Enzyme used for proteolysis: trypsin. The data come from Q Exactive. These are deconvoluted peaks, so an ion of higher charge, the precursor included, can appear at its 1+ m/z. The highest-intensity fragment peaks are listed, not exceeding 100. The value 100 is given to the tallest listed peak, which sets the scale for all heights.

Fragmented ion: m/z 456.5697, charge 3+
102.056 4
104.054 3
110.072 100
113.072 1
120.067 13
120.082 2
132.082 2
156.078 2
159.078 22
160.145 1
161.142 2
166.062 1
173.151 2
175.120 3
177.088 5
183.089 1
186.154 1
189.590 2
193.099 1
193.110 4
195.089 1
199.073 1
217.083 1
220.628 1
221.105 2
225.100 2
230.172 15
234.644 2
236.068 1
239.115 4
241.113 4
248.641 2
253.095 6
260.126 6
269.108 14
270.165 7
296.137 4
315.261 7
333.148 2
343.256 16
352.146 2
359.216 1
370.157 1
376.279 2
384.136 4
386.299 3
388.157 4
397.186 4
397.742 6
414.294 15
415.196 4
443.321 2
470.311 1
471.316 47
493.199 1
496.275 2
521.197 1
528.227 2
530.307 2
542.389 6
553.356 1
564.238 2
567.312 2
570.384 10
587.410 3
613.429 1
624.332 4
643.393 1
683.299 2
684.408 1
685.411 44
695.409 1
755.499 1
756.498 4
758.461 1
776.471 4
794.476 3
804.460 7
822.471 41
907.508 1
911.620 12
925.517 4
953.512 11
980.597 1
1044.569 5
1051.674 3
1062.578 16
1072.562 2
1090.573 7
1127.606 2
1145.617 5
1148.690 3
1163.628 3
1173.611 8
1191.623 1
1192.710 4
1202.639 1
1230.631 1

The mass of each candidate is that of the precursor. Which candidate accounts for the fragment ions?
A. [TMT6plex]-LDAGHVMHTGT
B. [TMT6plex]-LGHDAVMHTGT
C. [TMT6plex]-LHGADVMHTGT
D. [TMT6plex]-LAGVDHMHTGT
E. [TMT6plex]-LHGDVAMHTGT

D, that is, [TMT6plex]-LAGVDHMHTGT. For the b and y ions, the match counts are 8 for A, 8 for B, 8 for C, 13 for D and 8 for E.

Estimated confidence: 0.99
Fragment ions: y(1)-H2O 102.056, imm. M 104.054, imm. H 110.072, y(1) 120.067, y(2)-H2O 159.078, y(2) 177.088, int HT-H2O 221.105, int DH-CO 225.100, whole tag 230.172, int HT 239.115, int HM-CO 241.113, int DH 253.095, y(3)-H2O 260.126, int HM 269.108, int HTG 296.137, a(1) 315.261, y(6)-H2O^2 333.148, b(1) 343.256, int MHT-H2O 352.146, int MHT 370.157, int DHM 384.136, a(2) 386.299, y(4)-H2O 397.186, b(2) 414.294, y(4) 415.196, a(3) 443.321, b(3) 471.316, int DHMH 521.197, y(5)-H2O 528.227, a(4) 542.389, b(4) 570.384, y(6) 683.299, b(5) 685.411, a(6) 794.476, b(6)-H2O 804.460, b(6) 822.471, a(7) 925.517, b(7) 953.512, a(8) 1062.578, b(8)-H2O 1072.562, b(8) 1090.573, a(9) 1163.628, b(9)-H2O 1173.611, b(9) 1191.623, b(10)-H2O 1230.631